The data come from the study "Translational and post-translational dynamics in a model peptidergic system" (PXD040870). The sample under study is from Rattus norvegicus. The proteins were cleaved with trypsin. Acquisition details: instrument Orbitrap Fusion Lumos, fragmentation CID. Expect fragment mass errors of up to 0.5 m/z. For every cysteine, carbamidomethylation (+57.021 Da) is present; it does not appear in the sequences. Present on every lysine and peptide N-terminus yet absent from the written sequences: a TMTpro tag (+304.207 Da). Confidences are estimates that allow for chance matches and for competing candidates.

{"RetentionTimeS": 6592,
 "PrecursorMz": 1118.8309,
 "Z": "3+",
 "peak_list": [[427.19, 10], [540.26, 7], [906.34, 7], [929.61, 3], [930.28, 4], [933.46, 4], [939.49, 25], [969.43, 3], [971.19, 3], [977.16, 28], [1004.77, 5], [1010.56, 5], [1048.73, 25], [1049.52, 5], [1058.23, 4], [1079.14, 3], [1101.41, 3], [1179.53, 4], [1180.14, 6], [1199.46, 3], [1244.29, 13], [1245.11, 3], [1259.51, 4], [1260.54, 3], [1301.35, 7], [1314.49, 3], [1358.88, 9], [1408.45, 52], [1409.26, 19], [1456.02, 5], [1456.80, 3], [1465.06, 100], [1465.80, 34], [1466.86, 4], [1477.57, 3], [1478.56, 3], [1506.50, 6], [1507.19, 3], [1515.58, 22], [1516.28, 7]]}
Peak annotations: 427.19 = y3, 540.26 = y4, 1259.51 = y10, 939.49 = y13^2, 969.43 = b5, 1199.46 = b7, 1314.49 = b8, 1477.57 = b9, 1048.73 = b12^2, 1179.53 = b14^2, 1244.29 = b15^2, 1301.35 = b16^2, 1358.88 = b17^2, 1408.45 = b18^2, 1465.06 = b19^2, 1515.58 = b20^2, 1260.54 = y10+i, 1478.56 = b9+i
Suggested sequence: TCNCETEDYGEKFDENDVITCF (0.99)
Modified residues: only the fixed ones
Chemical formula: C129[13C]14H214N30[15N]4O52S3
Monoisotopic mass: 3353.4660 Da
Mass error: +1.5 ppm
Matched intensity: 64%
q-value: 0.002
Source protein: Heterogeneous nuclear ribonucleoprotein U (Hnrnpu, Q6IMY8)
Observed mass: 3353.471 Da
Order not shown by the fragments: T1-E5, T6-E7, G10-K12, F13-D14, C21-F22